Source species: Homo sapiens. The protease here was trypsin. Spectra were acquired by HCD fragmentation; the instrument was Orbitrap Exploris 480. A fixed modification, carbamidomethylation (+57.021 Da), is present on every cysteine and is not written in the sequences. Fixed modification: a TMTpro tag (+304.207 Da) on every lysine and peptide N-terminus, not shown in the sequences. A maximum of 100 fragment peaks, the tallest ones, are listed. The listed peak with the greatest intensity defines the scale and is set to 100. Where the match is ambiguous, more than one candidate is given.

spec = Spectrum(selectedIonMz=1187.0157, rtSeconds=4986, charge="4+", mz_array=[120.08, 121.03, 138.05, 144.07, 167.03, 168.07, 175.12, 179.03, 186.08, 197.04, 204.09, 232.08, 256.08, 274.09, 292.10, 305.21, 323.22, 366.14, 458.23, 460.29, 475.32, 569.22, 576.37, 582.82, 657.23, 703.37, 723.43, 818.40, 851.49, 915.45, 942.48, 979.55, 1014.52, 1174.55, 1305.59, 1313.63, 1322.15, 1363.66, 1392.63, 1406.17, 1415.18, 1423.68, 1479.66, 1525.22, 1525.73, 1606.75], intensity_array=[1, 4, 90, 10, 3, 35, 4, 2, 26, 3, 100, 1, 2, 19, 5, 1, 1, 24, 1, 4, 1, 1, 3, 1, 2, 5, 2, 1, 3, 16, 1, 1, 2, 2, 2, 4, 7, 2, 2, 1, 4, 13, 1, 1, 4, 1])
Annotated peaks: y1 (175.12), y4 (460.29), y6 (703.37), y7 (818.40), y8 (915.45), y8++ (458.23), y9 (1014.52), y10 (1174.55), y11 (1305.59), y12 (1392.63), y13 (1479.66), b2 (475.32), b3 (576.37), b4 (723.43), b5 (851.49), b6 (979.55), ox HexNAc fragment (138.05), ox HexNAc fragment (144.07), ox HexNAc-2H2O (168.07), ox HexNAc-H2O (186.08), ox HexNAc (204.09), ox HexHexNAc (366.14), Y0++ (1322.15), Y1++ (1423.68), Y2++ (1525.22), imm. F (120.08), tag ion (305.21), Y2++ iso1 (1525.73)
Best candidate: GLTFQQNASSMCVPDQDTAIR, glycosylated (about 2102 Da of glycan, composition uncertain) [very likely]
Neutral mass: 4744.034 Da